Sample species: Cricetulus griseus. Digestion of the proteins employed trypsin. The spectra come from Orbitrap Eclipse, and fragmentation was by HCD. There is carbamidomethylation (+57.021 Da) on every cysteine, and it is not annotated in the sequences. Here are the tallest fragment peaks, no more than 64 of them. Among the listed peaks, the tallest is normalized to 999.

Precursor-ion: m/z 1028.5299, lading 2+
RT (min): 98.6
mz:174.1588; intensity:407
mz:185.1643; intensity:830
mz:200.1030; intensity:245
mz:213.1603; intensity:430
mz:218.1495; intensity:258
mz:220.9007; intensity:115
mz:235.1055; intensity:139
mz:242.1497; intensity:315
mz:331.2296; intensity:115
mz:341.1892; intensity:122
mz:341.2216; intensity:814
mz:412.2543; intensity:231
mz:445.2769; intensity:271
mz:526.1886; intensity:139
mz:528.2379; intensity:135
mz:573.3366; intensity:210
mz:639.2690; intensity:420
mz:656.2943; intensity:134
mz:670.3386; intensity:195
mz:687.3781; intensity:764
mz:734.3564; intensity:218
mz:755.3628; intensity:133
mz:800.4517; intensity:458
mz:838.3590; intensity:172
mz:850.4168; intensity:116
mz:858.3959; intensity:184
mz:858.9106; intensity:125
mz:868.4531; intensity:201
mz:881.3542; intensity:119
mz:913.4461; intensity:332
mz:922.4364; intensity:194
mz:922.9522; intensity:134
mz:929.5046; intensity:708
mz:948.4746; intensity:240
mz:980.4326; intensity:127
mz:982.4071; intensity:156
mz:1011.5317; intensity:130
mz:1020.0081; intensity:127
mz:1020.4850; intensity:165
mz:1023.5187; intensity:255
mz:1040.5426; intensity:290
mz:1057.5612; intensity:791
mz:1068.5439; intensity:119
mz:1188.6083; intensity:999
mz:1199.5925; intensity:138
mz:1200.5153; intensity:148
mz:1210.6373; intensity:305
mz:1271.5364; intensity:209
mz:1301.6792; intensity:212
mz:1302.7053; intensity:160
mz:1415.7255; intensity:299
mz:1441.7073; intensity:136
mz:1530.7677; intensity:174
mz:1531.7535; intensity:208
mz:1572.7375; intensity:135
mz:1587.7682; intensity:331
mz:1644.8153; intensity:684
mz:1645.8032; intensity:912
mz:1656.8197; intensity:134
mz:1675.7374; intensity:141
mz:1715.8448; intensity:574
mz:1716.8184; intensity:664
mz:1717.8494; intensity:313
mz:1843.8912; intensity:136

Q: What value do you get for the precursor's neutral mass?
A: Evaluating 2 × (m/z − 1.00728) gives 2055.045 Da.

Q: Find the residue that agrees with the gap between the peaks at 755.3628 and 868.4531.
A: The gap equals 113.0903 and corresponds to leucine or isoleucine (L/I), which has a residue mass of 113.0841.

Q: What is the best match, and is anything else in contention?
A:
- VIQAGGDNLMQEINQNLAK (confident)

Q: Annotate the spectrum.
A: 185.16 -> a2, 200.10 -> internal QA, 213.16 -> b2, 218.15 -> y2, 242.15 -> internal IQ, 331.23 -> y3, 341.22 -> b3, 412.25 -> b4, 445.28 -> y4, 573.34 -> y5, 670.34 -> y6-NH3, 687.38 -> y6, 755.36 -> b8, 800.45 -> y7, 868.45 -> b9, 913.45 -> y17-H2O^2, 922.44 -> y17^2, 929.50 -> y8, 1020.01 -> parent-NH3^2, 1040.54 -> y9-NH3, 1057.56 -> y9, 1188.61 -> y10, 1301.68 -> y11, 1415.73 -> y12, 1530.77 -> y13, 1587.77 -> y14, 1644.82 -> y15, 1715.84 -> y16, 1843.89 -> y17

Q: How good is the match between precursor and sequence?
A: The theoretical value, m/z 1028.5282, yields a relative error of +1.6 ppm.

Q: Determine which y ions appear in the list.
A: y2, y3, y4, y5, y6, y7, y8, y9, y10, y11, y12, y13, y14, y15, y16 and y17.

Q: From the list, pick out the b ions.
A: b2, b3, b4, b8 and b9.